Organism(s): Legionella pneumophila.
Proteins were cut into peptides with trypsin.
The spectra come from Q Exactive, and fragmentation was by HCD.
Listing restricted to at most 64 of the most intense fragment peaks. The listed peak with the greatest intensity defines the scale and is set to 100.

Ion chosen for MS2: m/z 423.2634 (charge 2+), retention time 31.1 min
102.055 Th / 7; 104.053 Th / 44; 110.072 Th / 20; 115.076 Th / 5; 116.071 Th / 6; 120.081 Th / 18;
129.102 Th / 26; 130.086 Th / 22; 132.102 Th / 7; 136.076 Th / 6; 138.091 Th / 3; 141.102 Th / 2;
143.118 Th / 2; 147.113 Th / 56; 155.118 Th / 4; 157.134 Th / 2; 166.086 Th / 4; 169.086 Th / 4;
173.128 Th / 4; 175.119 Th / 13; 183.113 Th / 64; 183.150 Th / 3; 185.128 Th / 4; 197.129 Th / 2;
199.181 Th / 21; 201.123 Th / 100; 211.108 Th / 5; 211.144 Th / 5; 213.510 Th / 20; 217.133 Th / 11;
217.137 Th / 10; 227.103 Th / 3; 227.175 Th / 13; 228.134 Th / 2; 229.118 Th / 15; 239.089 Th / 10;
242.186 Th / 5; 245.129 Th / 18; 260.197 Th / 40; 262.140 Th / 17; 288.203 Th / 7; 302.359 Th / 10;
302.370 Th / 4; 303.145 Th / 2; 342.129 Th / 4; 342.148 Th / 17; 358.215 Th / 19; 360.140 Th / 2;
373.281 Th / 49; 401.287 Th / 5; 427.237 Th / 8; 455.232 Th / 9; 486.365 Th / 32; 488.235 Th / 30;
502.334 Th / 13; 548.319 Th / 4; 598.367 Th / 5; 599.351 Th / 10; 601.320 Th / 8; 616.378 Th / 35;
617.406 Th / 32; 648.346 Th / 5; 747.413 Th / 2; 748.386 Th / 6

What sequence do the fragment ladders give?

The 2+ precursor ion, m/z 423.2634, has neutral mass 844.512 Da.

Start at 19.018 (water plus a proton) and follow the y series from the C-terminus:
y1 147.113: +128.095 = K
y2 260.197: +113.084 = L/I
y3 373.281: +113.084 = L/I
y4 486.365: +113.084 = L/I
y5 617.406: +131.041 = M
From the last y ion to the whole peptide (MH+): 228.11 = possibly D + L/I, or E + V

So far the sequence reads [228.11]MLLLK, with masses in place of the unread parts. Read L as L or I.

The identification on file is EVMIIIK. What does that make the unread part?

EV weighs 228.111, for the gap of 228.11.
Its calculated mass is 844.509 Da, and the precursor gives 844.512.

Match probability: 99%
Fragment annotation: a1 (102.055), imm M (104.053), y1-18 (129.102), y1-17 (130.086), y1 (147.113), internal II-28 (199.181), a2 (201.123), b2-18 (211.108), internal II (227.175), b2 (229.118), y2-18 (242.186), y2 (260.197), b3-18 (342.148), internal MII (358.215), y3 (373.281), b4-18 (455.232), y4 (486.365), y5 (617.406)